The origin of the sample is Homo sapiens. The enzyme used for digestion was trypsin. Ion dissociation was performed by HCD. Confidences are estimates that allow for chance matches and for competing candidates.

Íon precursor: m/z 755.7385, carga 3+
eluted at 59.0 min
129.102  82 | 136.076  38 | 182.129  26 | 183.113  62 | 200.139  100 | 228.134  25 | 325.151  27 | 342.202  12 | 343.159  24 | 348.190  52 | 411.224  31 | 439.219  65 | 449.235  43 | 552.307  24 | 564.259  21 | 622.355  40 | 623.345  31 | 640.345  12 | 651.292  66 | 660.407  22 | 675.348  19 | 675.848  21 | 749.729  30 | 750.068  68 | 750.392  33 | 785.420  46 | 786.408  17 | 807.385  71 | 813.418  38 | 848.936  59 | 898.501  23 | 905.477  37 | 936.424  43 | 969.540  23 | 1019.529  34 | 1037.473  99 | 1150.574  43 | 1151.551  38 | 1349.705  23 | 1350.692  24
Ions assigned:
- 348.190: y3
- 449.235: y4
- 564.259: y5
- 651.292: y6
- 807.385: y8
- 936.424: y9
- 1037.473: y10
- 1150.574: y11
- 1349.705: y13
- 675.348: y13 2+
- 813.418: y15 2+
- 848.936: y16 2+
- 905.477: y17 2+
- 1019.529: y19 2+
- 228.134: b2
- 343.159: b3
- 129.102: y1-H2O
- 325.151: b3-H2O
- 439.219: b4-NH3
- 552.307: b5-NH3
- 622.355: b6-H2O
- 623.345: b6-NH3
- 785.420: b7-H2O
- 786.408: b7-NH3
- 898.501: b8-H2O
- 969.540: b9-H2O
- 200.139: a2
- 749.729: p-H2O 3+
- 750.068: p-NH3 3+
- 342.202: int(DLL)
- 136.076: Y immonium
- 675.848: y13 2+ isotope
Possible identities:
  QVDLLAYIAKITEGVSDTNSK [confident]
Modified residues: none
Molecular formula: C99H165N25O35
Monoisotopic mass: 2264.1900 Da
Error: +1.6 ppm
Protein: Ubiquitin-conjugating enzyme E2 variant 3 (UEVLD, Q8IX04)
Protein positions: 152-172
Taxon: Homo sapiens
Precursor neutral mass: 2264.194 Da
Order not shown by the fragments: Q1-V2, Y7-I8, A9-K10, G14-V15, N19-K21